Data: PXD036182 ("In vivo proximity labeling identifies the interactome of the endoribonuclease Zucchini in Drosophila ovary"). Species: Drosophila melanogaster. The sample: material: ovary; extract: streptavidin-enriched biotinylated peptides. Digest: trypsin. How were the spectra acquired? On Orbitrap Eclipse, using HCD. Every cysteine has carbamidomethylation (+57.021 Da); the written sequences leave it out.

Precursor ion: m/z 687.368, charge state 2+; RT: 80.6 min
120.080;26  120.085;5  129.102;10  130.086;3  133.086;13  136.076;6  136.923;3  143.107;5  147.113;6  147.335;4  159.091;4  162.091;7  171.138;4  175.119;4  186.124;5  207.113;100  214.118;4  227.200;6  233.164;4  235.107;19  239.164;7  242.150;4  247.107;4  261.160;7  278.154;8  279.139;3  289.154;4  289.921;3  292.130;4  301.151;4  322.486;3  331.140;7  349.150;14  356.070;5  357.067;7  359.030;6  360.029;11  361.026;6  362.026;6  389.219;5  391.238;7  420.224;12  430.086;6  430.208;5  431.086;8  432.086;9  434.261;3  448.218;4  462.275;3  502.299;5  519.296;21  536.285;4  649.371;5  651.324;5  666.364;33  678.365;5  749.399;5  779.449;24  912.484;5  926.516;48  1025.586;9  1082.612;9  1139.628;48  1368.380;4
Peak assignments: y_1 (147.11); y_2 (278.15); y_3 (391.24); y_4 (462.28); y_5 (519.30); y_6 (666.36); y_7 (779.45); y_8 (926.52); y_9 (1025.59); y_10 (1082.61); y_11 (1139.63); b_2 (235.11); b_3 (292.13); b_4 (349.15); b_5 (448.22); y_1-H2O (129.10); y_1-NH3 (130.09); b_4-H2O (331.14); b_5-H2O (430.21); a_2 (207.11); a_5 (420.22); parent-H2O^2 (678.37); internal GGV (214.12); internal FL-CO (233.16); internal GAL (242.15); internal FL (261.16); internal LFGA (389.22); F immonium (120.08)
Putative IDs:
#1 SFGGVFLFGALMK, 99%
Formula: C67H100N14O15S
Theoretical neutral mass: 1372.7213 Da
Intensity explained: 70%
Backbone bonds with an ion: 11 of 12
Observed mass: 1372.721 Da
Order not shown by the fragments: S1-F2